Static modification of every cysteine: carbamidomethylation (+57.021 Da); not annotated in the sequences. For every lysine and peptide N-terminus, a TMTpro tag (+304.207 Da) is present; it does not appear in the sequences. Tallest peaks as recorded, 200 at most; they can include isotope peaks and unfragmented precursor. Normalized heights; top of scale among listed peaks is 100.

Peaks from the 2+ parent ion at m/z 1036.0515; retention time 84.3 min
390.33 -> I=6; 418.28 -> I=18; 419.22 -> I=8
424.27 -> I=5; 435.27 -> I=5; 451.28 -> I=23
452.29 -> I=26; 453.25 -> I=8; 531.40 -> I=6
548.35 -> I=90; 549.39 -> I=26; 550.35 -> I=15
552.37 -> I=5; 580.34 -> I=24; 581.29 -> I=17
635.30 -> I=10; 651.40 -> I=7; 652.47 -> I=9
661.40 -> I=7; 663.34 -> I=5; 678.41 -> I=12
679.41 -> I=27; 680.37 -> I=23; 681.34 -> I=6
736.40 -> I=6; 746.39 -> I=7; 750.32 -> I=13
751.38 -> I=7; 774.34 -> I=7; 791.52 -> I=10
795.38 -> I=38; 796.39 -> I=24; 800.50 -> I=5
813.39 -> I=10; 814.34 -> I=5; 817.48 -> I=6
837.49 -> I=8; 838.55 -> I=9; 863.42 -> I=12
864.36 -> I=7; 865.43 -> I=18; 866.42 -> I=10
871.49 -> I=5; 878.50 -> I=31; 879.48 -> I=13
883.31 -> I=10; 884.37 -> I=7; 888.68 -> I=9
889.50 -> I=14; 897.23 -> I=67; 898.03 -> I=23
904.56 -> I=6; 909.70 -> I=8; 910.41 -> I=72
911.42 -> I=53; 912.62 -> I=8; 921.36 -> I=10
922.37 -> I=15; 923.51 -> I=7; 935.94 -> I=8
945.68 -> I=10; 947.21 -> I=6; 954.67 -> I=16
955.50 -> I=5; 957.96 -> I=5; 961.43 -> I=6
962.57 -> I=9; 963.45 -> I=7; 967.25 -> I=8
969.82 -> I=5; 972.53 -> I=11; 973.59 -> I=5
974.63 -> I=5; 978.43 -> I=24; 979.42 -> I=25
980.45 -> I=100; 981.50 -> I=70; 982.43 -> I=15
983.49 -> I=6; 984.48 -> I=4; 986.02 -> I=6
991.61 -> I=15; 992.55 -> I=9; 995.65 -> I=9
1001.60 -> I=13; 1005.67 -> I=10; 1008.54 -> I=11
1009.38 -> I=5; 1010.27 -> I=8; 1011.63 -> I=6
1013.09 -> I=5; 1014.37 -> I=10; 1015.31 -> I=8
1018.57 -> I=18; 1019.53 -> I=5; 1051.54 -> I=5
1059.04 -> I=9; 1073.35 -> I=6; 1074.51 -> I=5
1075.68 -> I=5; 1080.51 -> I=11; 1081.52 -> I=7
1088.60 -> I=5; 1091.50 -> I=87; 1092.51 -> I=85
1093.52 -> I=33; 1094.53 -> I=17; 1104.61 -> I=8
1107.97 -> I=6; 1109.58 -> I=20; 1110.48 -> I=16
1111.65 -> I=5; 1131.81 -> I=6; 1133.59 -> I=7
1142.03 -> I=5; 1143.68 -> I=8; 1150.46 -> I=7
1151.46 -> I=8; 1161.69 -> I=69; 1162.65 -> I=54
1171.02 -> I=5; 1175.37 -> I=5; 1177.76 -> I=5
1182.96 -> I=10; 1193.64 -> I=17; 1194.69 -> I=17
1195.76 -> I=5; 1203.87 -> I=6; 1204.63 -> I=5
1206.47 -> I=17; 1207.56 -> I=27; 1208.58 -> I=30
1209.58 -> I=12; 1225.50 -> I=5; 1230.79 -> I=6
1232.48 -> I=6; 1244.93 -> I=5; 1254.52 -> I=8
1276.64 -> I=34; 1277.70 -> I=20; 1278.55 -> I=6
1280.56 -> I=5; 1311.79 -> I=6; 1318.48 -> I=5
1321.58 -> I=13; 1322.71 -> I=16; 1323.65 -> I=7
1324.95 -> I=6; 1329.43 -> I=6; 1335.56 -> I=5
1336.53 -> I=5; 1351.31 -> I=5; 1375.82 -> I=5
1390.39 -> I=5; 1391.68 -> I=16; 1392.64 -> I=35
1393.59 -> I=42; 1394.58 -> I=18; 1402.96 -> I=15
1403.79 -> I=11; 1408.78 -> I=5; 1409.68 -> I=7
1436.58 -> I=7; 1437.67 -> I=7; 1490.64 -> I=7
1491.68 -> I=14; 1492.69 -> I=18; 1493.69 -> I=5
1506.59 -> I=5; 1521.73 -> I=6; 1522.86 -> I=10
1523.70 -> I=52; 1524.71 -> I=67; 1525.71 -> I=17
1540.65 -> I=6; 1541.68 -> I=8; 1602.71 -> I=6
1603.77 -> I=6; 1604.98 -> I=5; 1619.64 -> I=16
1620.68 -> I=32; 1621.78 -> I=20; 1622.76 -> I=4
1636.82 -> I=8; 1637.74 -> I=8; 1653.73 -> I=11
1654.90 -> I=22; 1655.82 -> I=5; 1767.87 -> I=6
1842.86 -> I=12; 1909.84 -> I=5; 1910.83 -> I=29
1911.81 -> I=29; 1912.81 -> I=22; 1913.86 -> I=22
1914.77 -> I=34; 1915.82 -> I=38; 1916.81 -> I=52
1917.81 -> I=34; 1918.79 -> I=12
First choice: FQVWDLGGQTSIRPY, confident, 99%
Mods: only the fixed ones | Calculated monoisotopic mass: 2070.0859 Da | Precursor error: +1.2 ppm | Intensity explained: 25% | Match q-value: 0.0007 | From protein: ADP-ribosylation factor-like protein 1 (ARL1, P40616) | Position in protein: 63-77 | Protein's organism: Homo sapiens | Precursor neutral mass: 2070.088 Da | Specificity: one end was not made by the enzyme | Order not shown by the fragments: R13-Y15
Peak labels: b5 (980.45) | y4 (548.35) | y10 (1091.50) | b5 isotope (981.50) | b11 (1523.70) | y12 (1392.64) | b8 (1207.56) | b3 (679.41) | y4 isotope (549.39) | b1 (452.29) | b2 (580.34) | y9 (978.43) | b4 (865.43) | y11 (1206.47) | y13 (1491.68) | y5 (635.30) | y8 (921.36) | b4 isotope (866.42) | a4 (837.49) | b12 (1636.82) | b12 isotope (1637.74) | b1 isotope (453.25) | b3-H2O (661.40) | b7 (1150.46) | b7-NH3 (1133.59) | a3 (651.40) | y14-NH3 isotope (1603.77) | y14-NH3 (1602.71) | y9-NH3 (961.43) | y6 (736.40) | b11-NH3 (1506.59) | a1 (424.27) | b9 isotope (1336.53) | b9 (1335.56) | y3 (435.27) | a2 (552.37)

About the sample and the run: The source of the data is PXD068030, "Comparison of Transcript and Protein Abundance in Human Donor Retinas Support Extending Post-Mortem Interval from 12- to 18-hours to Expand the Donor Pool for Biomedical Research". The sample was prepared from Homo sapiens. The sample: material: retina (macular punch inferior to fovea); mixed in multiplex: post-mortem interval 12 h and 18 h, 7 donors; fraction: high pH fraction 31% acetonitrile. Protease used: trypsin. Acquisition: CID on Orbitrap Eclipse. Fragment m/z values are accurate only to about 0.5.